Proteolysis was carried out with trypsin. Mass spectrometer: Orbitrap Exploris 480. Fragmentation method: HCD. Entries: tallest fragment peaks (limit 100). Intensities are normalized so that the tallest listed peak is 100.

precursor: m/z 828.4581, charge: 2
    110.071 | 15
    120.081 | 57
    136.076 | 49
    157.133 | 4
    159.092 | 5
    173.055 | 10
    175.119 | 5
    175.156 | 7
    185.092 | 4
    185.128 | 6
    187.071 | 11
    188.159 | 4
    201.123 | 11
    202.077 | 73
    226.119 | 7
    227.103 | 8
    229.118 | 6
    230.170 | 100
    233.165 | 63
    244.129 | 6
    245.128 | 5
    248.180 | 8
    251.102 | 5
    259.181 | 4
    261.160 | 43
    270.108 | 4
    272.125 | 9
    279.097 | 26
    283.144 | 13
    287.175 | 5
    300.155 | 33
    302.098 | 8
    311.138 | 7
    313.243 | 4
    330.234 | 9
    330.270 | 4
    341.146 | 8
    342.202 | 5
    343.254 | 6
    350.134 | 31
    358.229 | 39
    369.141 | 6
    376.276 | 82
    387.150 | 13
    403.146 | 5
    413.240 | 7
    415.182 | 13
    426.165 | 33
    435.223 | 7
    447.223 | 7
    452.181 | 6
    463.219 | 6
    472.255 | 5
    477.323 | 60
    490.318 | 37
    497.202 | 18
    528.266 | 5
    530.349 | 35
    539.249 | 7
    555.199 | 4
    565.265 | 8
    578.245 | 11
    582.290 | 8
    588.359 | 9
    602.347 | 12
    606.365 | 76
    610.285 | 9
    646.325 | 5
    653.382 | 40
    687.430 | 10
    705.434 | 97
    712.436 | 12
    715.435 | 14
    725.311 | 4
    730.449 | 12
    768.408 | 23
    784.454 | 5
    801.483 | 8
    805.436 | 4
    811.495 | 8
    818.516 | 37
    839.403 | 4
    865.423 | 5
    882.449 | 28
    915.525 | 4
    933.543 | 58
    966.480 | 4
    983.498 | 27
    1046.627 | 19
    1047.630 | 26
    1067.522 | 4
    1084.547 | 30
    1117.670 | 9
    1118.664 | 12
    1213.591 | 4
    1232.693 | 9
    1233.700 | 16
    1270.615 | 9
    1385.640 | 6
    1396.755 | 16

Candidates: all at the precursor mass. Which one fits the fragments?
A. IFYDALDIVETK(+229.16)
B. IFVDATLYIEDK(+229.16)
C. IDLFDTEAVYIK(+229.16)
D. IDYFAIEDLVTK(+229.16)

A. Compare the matched b and y ions: 12 for A, 2 for B, 3 for C and 8 for D.

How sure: 0.99
Matched peaks:
m/z 376.276: y1
m/z 477.323: y2
m/z 606.365: y3
m/z 705.434: y4
m/z 818.516: y5
m/z 933.543: y6
m/z 1046.627: y7
m/z 1117.670: y8
m/z 1232.693: y9
m/z 261.160: b2
m/z 539.249: b4
m/z 610.285: b5
m/z 588.359: y3-H2O
m/z 687.430: y4-H2O
m/z 801.483: y5-NH3
m/z 233.165: a2
m/z 582.290: a5
m/z 300.155: internal-DAL
m/z 342.202: internal-LDI
m/z 350.134: internal-YDA
m/z 413.240: internal-ALDI
m/z 415.182: internal-DALD
m/z 426.165: internal-FYD
m/z 463.219: internal-YDAL
m/z 497.202: internal-FYDA
m/z 120.081: imm. F
m/z 136.076: imm. Y
m/z 230.170: tag ion
m/z 1118.664: y8 isotope